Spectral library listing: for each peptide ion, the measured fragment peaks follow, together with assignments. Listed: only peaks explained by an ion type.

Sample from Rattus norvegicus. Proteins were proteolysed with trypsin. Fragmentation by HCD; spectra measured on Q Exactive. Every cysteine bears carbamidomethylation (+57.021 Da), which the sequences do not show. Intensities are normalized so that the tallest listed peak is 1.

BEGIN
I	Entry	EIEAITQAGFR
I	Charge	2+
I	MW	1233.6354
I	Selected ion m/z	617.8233
# Ion m/z	relative abundance	assignment
158.093	0.05	y1-NH3
175.119	0.41	y1
201.087	0.26	int. EA
205.099	0.06	int. GF
215.139	0.92	a2
225.124	0.22	b2-H2O
243.134	0.22	b2
354.165	0.34	b3-H2O
372.178	0.14	b3
379.208	0.11	y3
425.204	0.17	b4-H2O
443.215	0.08	b4
450.246	0.19	y4
578.304	0.22	y5
679.349	1.00	y6
792.434	0.45	y7
863.476	0.39	y8
992.516	0.52	y9
END
Confidence: secure

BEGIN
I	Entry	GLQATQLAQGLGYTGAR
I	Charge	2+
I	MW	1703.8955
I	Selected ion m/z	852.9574
# Ion m/z	relative abundance	assignment
143.117	0.30	a2
158.092	0.06	y1-NH3
171.113	0.21	b2
172.107	0.06	int. QA-CO
175.120	0.29	y1
200.103	0.10	int. QA
230.114	0.14	int. TQ
242.149	0.09	int. LQ
271.175	0.08	a3
283.140	0.15	int. QAT-H2O
299.172	0.45	b3
301.150	0.09	int. QAT
303.178	0.12	y3
370.208	0.17	b4
387.196	0.08	y4-NH3
404.225	0.14	y4
453.245	0.11	b5-H2O
471.257	0.11	b5
581.299	0.12	b6-H2O
599.320	0.07	b6
624.308	0.44	y6
694.383	0.07	b7-H2O
737.397	0.13	y7
783.439	0.07	b8
794.415	0.57	y8
905.446	0.12	y9-NH3
922.472	0.53	y9
976.487	0.06	y10-NH3
993.509	1.00	y10
1106.591	0.65	y11
1217.626	0.13	y12-NH3
1234.652	0.47	y12
1335.706	0.39	y13
1406.736	0.35	y14
END
Confidence: secure